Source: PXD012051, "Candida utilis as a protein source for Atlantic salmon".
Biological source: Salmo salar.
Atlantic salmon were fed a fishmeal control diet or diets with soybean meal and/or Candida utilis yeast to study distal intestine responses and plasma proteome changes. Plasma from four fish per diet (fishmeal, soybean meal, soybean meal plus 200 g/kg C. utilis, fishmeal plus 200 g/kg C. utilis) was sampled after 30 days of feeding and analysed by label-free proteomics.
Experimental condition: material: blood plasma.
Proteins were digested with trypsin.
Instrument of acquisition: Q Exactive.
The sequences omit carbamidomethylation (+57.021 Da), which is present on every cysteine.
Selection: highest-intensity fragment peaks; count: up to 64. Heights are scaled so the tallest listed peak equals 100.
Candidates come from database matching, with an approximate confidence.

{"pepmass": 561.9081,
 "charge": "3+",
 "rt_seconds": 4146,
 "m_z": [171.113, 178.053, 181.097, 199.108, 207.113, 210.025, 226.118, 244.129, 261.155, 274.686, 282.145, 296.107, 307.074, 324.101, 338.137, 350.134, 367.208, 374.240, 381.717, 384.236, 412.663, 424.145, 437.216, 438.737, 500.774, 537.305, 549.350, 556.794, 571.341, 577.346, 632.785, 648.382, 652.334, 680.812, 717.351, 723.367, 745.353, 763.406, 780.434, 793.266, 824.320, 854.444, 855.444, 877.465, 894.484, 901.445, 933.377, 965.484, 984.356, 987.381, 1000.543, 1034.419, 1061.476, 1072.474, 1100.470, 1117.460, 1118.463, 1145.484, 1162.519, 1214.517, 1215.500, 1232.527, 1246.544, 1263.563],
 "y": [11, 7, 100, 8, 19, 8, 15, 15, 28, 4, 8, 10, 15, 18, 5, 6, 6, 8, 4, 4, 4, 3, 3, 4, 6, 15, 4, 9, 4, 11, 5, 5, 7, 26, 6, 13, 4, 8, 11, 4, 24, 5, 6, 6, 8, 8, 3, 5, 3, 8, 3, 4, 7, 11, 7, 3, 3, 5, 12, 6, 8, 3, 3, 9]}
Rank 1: YCPTTCGVADYLNK with a sodium ion in place of a proton (+21.982 Da); the site is not settled
Confidence in the match: fairly confident, 90%
Could also be: none
From protein: Fibrinogen gamma chain (fgg, A0A1S3RF10); Protein positions: 40-53; Protein's organism: Salmo salar; Measured neutral mass: 1682.702 Da
Annotation: 244.129 = y2-NH3, 261.155 = y2, 296.107 = a2, 324.101 = b2, 374.240 = y3, 537.305 = y4, 680.812 = y12++, 745.353 = y6, 901.445 = y8, 1061.476 = y9, 1145.484 = y10-NH3, 1162.519 = y10, 1246.544 = y11-NH3, 1263.563 = y11